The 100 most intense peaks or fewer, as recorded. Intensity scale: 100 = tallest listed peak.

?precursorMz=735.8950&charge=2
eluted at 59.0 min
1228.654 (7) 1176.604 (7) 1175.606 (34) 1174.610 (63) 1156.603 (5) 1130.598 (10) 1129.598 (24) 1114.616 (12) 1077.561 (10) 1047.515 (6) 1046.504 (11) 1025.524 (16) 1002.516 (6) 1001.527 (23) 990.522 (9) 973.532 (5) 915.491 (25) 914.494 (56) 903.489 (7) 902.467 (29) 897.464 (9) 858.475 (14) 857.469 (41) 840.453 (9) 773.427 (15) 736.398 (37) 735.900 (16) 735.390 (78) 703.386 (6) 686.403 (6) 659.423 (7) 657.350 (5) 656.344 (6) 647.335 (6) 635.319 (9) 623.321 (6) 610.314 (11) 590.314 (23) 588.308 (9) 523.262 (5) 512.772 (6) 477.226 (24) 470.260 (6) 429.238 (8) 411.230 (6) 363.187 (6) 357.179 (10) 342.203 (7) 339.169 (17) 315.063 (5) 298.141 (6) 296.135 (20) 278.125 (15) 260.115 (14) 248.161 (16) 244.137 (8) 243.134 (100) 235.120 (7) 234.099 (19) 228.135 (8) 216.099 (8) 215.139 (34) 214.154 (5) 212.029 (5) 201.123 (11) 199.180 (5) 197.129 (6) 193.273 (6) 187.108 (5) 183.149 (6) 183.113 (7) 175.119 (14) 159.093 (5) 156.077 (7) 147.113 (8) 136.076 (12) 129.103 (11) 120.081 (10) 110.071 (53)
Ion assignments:
- y1 +K, 147.113
- y2 +T, 248.161
- y3 +D, 363.187
- y4 +N, 477.226
- y5 +L, 590.314
- y8 +PGL, 857.469
- y9 +G, 914.494
- y11 +SQ, 1129.598
- y12 +V, 1228.654
- b2 +LE, 243.134
- b3 +V, 342.203
- b4 +S, 429.238
- y1-H2O, 129.103
- y8-NH3, 840.453
- y9-NH3, 897.464
- y10-NH3, 1025.524
- y10-H2O++, 512.772
- b4-H2O, 411.230
- a2, 215.139
- internal VS, 187.108
- internal SQ, 216.099
- internal LN, 228.135
- b2 13C, 244.137
- y8 13C, 858.475
- y9 13C, 915.491
- y11 13C, 1130.598
Best match: LEVSQGPGLLNDTK
Confidence: near certain
Modified residues: none
Precursor mass error: +2.0 ppm
Matched intensity: 40%
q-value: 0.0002
Peptide ends: one end was not made by the enzyme

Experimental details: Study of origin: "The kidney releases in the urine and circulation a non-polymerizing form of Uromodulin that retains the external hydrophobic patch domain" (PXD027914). Derived from Homo sapiens. Experimental condition: material: urine; method: Orbitrap Exploris 480, FAIMS 3 compensation voltages, 180 min gradient. Protease: trypsin. Fragmentation: HCD.